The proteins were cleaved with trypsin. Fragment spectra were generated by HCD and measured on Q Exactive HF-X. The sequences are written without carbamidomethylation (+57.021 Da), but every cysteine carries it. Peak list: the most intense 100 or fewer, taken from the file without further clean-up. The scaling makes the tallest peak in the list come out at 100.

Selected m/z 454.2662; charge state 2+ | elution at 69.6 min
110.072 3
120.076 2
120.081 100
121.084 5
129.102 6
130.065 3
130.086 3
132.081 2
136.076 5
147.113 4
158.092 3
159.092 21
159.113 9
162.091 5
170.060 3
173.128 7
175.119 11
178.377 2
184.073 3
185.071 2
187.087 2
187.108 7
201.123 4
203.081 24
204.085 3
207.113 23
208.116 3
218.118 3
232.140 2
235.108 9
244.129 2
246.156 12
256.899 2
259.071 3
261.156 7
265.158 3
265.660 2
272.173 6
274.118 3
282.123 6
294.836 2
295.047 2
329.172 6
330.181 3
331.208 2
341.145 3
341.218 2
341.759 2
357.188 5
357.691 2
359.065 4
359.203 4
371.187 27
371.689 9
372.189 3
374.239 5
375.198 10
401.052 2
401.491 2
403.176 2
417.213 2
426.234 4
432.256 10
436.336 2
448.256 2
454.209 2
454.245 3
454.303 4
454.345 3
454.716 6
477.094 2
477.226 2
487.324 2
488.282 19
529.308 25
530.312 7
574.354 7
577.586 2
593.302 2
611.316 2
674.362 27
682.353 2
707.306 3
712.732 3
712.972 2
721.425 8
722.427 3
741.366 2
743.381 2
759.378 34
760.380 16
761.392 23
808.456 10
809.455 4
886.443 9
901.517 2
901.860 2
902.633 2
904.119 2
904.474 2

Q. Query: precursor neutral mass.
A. It comes to 906.518 Da, via (m/z − 1.00728) × 2.

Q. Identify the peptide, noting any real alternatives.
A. VSFSLLNK, 0.99

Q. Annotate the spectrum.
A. immonium F (120.081), immonium F 13C (121.084), y(1)-H2O (129.102), y(1)-NH3 (130.086), y(1) (147.113), a(2) (159.113), b(2) (187.108), y(2)-NH3 (244.129), y(2) (261.156), internal LLN (341.218), y(3) (374.239), y(4) (487.324), y(5) (574.354), y(6) (721.425), y(6) 13C (722.427), y(7) (808.456), y(7) 13C (809.455)
Further peaks fit a co-eluting peptide: FSWIEAR (2+), giving y(1) (175.119), b(2) (235.108), y(2) (246.156), y(3) (375.198), y(4) (488.282), y(5) (674.362), y(6) (761.392)